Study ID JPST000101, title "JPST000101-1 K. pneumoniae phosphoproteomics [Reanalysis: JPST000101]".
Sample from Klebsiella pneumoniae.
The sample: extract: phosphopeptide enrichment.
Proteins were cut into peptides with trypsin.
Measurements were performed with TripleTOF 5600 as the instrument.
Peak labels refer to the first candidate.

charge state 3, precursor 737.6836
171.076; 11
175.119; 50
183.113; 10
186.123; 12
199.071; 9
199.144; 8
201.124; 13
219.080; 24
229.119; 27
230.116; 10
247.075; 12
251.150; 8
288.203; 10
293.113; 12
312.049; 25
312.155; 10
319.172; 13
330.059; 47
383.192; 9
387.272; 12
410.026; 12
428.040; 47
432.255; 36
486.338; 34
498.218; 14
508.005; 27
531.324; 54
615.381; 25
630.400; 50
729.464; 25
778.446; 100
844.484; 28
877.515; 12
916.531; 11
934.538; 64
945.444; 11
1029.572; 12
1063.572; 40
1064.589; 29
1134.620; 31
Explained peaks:
- 175.119: y1
- 319.172: y3
- 432.255: y4
- 531.324: y5
- 630.400: y6
- 729.464: y7
- 844.484: y8
- 1029.572: y10
- 247.075: b2
- 219.080: a2
Candidates:
1. DMVNELAS[Phospho]EINADVVVIGSR (very likely)
Elemental formula: C89H152N25O36PS
Theoretical neutral mass: 2210.0290 Da
Share of listed intensity explained: 30%
Bonds covered: 9 of 19
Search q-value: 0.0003
Residues whose order the peaks leave open: D1-M2, V3-I10, N11-A12, G18-S19